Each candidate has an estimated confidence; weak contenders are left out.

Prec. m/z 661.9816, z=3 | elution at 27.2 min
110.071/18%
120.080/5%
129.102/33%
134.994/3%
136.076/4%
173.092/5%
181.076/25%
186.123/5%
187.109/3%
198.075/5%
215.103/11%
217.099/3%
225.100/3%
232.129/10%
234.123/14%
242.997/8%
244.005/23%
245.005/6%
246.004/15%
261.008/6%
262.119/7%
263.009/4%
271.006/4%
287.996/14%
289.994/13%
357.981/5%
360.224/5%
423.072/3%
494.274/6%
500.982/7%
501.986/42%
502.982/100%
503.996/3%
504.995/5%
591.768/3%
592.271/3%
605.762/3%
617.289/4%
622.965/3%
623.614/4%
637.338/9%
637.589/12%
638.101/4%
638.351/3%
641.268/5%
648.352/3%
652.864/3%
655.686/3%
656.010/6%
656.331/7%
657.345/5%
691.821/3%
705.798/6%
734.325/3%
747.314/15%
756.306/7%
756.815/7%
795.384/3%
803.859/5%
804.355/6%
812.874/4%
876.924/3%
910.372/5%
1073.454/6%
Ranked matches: {"NFSHGTHEYHAETIKNV": "almost certain, 99%"}
PTMs: none | Monoisotopic mass: 1982.9235 Da | Precursor mass error: -0.3 ppm | Backbone bonds with an ion: 9 of 16 | Protein match: Pyruvate kinase PKM (PKM, P14618) | Location: 75-91 | Measured neutral mass: 1982.923 Da | Order not shown by the fragments: N1-F2, S3-E8, N16-V17
Peak labels:
110.071/18% Imm-H
120.080/5% Imm-F
129.102/33% ?
134.994/3% ?
136.076/4% Imm-Y
173.092/5% ?
181.076/25% ?
186.123/5% ?
187.109/3% ?
198.075/5% ?
215.103/11% y2-17
217.099/3% ?
225.100/3% ?
232.129/10% y2
234.123/14% a2
242.997/8% ?
244.005/23% ?
245.005/6% ?
246.004/15% ?
261.008/6% ?
262.119/7% b2
263.009/4% ?
271.006/4% ?
287.996/14% ?
289.994/13% ?
357.981/5% ?
360.224/5% y3
423.072/3% ?
494.274/6% ?
500.982/7% ?
501.986/42% ?
502.982/100% ?
503.996/3% ?
504.995/5% ?
591.768/3% ?
592.271/3% ?
605.762/3% b10^2
617.289/4% ?
622.965/3% ?
623.614/4% ?
637.338/9% ?
637.589/12% ?
638.101/4% ?
638.351/3% ?
641.268/5% b11^2
648.352/3% ?
652.864/3% ?
655.686/3% ?
656.010/6% ?
656.331/7% ?
657.345/5% ?
691.821/3% ?
705.798/6% b12^2
734.325/3% ?
747.314/15% b13-18^2
756.306/7% b13^2
756.815/7% ?
795.384/3% ?
803.859/5% b14-18^2
804.355/6% b14-17^2
812.874/4% b14^2
876.924/3% b15^2
910.372/5% b8
1073.454/6% b9

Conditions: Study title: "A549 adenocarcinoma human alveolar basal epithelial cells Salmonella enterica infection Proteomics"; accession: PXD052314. Species listed for the study: Escherichia coli and Homo sapiens. Enzyme field: none; sample not digested. Instrument: Orbitrap Exploris 480, HCD.